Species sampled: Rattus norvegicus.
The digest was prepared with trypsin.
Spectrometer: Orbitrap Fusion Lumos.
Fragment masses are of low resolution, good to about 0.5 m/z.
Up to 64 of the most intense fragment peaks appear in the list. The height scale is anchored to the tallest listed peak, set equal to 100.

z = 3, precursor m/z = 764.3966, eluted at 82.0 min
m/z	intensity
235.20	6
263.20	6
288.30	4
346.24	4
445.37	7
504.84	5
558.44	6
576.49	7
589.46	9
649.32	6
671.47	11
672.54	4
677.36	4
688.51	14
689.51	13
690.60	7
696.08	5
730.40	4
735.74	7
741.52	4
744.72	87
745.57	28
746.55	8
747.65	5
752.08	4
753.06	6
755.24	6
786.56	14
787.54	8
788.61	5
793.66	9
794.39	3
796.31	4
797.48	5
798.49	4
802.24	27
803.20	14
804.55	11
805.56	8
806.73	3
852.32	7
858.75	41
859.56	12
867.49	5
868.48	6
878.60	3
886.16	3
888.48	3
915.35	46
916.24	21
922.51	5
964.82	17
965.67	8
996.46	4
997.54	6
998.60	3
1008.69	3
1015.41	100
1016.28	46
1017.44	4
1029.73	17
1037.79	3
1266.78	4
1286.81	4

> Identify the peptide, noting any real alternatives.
{"YVTVLLDPHSYDTVVWDLR": 0.99}

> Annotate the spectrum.
288.30 = y2, 589.46 = y4, 688.51 = y5, 888.48 = y7, 696.08 = y11++, 744.72 = y12++, 802.24 = y13++, 858.75 = y14++, 915.35 = y15++, 964.82 = y16++, 1015.41 = y17++, 263.20 = b2, 576.49 = b5, 804.55 = b7, 753.06 = b13++, 346.24 = b3-H2O, 558.44 = b5-H2O, 786.56 = b7-H2O, 235.20 = a2, 671.47 = b6-H2O or y5-NH3, 793.66 = b14-H2O++ or y13-NH3++

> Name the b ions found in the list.
b2, b5, b7 and b13.